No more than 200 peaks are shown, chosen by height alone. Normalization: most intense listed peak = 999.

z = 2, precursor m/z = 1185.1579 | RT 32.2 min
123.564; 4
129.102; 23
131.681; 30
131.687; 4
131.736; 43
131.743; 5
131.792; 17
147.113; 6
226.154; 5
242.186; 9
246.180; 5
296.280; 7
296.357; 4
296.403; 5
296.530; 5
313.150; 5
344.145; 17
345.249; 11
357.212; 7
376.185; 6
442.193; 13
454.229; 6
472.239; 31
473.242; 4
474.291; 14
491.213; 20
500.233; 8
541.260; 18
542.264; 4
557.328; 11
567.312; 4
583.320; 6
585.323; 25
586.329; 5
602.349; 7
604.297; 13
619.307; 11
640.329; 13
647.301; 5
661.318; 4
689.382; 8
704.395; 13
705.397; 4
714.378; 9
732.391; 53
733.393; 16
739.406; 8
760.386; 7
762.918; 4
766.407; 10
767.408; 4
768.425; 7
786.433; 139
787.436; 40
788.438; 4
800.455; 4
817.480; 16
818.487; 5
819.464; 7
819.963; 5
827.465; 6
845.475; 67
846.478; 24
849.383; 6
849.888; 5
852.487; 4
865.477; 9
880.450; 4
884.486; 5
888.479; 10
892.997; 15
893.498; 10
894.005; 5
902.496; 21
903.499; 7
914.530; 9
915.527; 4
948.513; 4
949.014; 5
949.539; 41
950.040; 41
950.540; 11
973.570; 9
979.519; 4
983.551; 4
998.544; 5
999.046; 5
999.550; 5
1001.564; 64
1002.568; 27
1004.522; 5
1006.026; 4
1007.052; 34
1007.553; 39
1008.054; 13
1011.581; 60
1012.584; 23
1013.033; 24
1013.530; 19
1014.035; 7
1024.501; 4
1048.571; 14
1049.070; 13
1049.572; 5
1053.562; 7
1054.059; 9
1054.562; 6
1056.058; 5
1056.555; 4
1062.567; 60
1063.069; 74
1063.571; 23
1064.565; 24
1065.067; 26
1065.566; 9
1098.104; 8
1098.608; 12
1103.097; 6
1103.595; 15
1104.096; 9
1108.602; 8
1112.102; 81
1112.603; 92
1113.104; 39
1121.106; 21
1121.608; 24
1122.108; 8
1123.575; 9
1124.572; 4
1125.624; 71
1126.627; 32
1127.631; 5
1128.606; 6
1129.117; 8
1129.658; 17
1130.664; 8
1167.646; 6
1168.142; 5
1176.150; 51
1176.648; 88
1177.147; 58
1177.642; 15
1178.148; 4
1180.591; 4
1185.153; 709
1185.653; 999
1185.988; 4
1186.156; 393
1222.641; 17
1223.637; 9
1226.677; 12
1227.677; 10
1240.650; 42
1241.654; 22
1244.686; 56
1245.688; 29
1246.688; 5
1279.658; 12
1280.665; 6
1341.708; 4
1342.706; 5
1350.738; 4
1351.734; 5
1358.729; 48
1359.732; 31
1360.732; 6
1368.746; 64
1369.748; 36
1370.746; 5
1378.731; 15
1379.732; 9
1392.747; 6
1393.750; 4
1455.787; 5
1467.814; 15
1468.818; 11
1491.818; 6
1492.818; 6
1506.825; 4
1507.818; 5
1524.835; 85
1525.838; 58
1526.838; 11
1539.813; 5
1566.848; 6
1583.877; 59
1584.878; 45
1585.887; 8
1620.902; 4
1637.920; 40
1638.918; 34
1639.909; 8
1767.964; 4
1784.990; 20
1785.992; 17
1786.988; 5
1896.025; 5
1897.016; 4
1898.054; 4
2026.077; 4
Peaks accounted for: 147.11 y_1 | 246.18 y_2 | 345.25 y_3 | 474.29 y_4 | 602.35 y_5 | 689.38 y_6 | 786.43 y_7 | 914.53 y_8 | 1011.58 y_9 | 1125.62 y_10 | 1240.65 y_11 | 1368.75 y_12 | 1467.81 y_13 | 1524.84 y_14 | 762.92 y_14^2 | 1637.92 y_15 | 819.46 y_15^2 | 1784.99 y_16 | 893.00 y_16^2 | 949.54 y_17^2 | 1007.05 y_18^2 | 1064.57 y_19^2 | 1128.61 y_20^2 | 242.19 b_2 | 357.21 b_3 | 472.24 b_4 | 585.32 b_5 | 732.39 b_6 | 845.48 b_7 | 902.50 b_8 | 1001.56 b_9 | 1129.66 b_10 | 1244.69 b_11 | 1358.73 b_12 | 1455.79 b_13 | 1583.88 b_14 | 1767.96 b_16 | 884.49 b_16^2 | 1896.03 b_17 | 948.51 b_17^2 | 1013.03 b_18^2 | 1062.57 b_19^2 | 1112.10 b_20^2 | 129.10 y_1-H2O | 768.43 y_7-H2O | 1108.60 y_10-NH3 | 1222.64 y_11-H2O | 1350.74 y_12-H2O | 1506.83 y_14-H2O | 1507.82 y_14-NH3 | 1620.90 y_15-NH3 | 998.54 y_18-NH3^2 | 1056.06 y_19-NH3^2 | 454.23 b_4-H2O | 567.31 b_5-H2O | 714.38 b_6-H2O | 827.47 b_7-H2O | 983.55 b_9-H2O | 1226.68 b_11-H2O | 1341.71 b_12-NH3 | 1566.85 b_14-NH3 | 1004.52 b_18-NH3^2 | 1053.56 b_19-H2O^2 | 1103.10 b_20-H2O^2 | 1103.60 b_20-NH3^2 | 557.33 a_5 | 704.40 a_6 | 817.48 a_7 | 973.57 a_9 | 1176.15 precursor-H2O^2 | 1176.65 precursor-NH3^2 | 1185.15 precursor^2 | 226.15 int PK | 313.15 int PSQ | 344.15 int DDL | 376.19 int DLF | 442.19 int PSQE | 491.21 int DDLF | 541.26 int PSQEV | 640.33 int PSQEVV | 473.24 b_4 iso1 | 542.26 int PSQEV iso1 | 586.33 b_5 iso1 | 705.40 a_6 iso1 | 733.39 b_6 iso1 | 787.44 y_7 iso1 | 788.44 y_7 iso2 | 818.49 a_7 iso1 | 819.96 y_15^2 iso1 | 846.48 b_7 iso1 | 893.50 y_16^2 iso1 | 894.01 y_16^2 iso2 | 903.50 b_8 iso1 | 915.53 y_8 iso1 | 949.01 b_17^2 iso1 | 950.04 y_17^2 iso1 | 950.54 y_17^2 iso2 | 999.05 y_18-NH3^2 iso1 | 999.55 y_18-NH3^2 iso2 | 1002.57 b_9 iso1 | 1007.55 y_18^2 iso1 | 1008.05 y_18^2 iso2 | 1012.58 y_9 iso1 | 1013.53 b_18^2 iso1 | 1014.04 b_18^2 iso2 | 1054.06 b_19-H2O^2 iso1 | 1054.56 b_19-H2O^2 iso2 | 1056.56 y_19-NH3^2 iso1 | 1063.07 b_19^2 iso1 | 1063.57 b_19^2 iso2 | 1065.07 y_19^2 iso1 | 1065.57 y_19^2 iso2 | 1104.10 b_20-NH3^2 iso1 | 1112.60 b_20^2 iso1 | 1113.10 b_20^2 iso2 | 1126.63 y_10 iso1 | 1127.63 y_10 iso2 | 1129.12 y_20^2 iso1 | 1130.66 b_10 iso1 | 1177.15 precursor-NH3^2 iso1 | 1177.64 precursor-NH3^2 iso2 | 1178.15 precursor-NH3^2 iso3 | 1185.65 precursor^2 iso1 | 1186.16 precursor^2 iso2 | 1223.64 y_11-H2O iso1 | 1227.68 b_11-H2O iso1 | 1241.65 y_11 iso1 | 1245.69 b_11 iso1 | 1246.69 b_11 iso2 | 1342.71 b_12-NH3 iso1 | 1351.73 y_12-H2O iso1 | 1359.73 b_12 iso1 | 1360.73 b_12 iso2 | 1369.75 y_12 iso1 | 1370.75 y_12 iso2 | 1468.82 y_13 iso1 | 1525.84 y_14 iso1 | 1526.84 y_14 iso2 | 1584.88 b_14 iso1 | 1585.89 b_14 iso2 | 1638.92 y_15 iso1 | 1639.91 y_15 iso2 | 1785.99 y_16 iso1 | 1786.99 y_16 iso2 | 1897.02 b_17 iso1
Likeliest peptide: LKDDLFLGVKDNPKPSQEVVK
How sure: very strong
Next best: n/a
PTMs: none | Theoretical neutral mass: 2368.3002 Da | Precursor error: +0.4 ppm | Matched intensity: 92% | Precursor neutral mass: 2368.301 Da

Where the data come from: Sample species: Homo sapiens. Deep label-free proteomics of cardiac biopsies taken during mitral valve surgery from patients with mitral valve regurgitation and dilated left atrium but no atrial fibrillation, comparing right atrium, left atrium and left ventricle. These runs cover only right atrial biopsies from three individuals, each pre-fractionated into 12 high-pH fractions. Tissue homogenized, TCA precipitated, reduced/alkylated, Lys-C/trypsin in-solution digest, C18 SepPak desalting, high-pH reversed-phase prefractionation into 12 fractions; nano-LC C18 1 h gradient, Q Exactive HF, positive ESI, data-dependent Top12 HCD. Sample conditions: material: right atrium biopsy; clinical group: mitral valve regurgitation; fraction: 8. Digestion protease: trypsin. Note that fragmentation was by HCD.